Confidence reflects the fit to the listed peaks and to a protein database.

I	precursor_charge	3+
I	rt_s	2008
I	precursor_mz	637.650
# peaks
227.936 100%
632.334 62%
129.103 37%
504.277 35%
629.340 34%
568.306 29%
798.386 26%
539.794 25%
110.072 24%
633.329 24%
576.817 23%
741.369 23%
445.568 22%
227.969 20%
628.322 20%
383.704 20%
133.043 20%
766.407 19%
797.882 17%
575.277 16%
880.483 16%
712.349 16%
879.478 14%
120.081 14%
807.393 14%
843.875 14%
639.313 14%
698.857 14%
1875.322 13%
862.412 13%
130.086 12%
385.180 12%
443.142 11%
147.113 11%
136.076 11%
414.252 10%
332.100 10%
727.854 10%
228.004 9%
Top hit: MREIVHIQAGQC(+57.02)GNQIG (prob. 50%); alternatively MREIVHLQAGQC(+57.02)GNQIG (prob. 50%)
Observed mass: 1909.928 Da
Ions assigned (first sequence):
b5	629.340
b6	766.407
b6 2+	383.704
b7	879.478
b8 2+	504.277
b9 2+	539.794
b10 2+	568.306
b11 2+	632.334
b12 2+	712.349
b14 2+	797.882
C(+57.02)GN internal	332.100
QAGQ internal	385.180
H immonium	110.072
C(cam) immonium	133.043
b14 2+ M+1	798.386
b7 M+1	880.483

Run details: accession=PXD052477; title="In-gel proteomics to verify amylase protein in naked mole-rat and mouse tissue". Species listed for the study: Mus musculus and Heterocephalus glaber. The sample: extract: in-gel tryptic digest. Digestion protease: trypsin. Acquisition details: instrument Orbitrap Exploris 480, fragmentation HCD.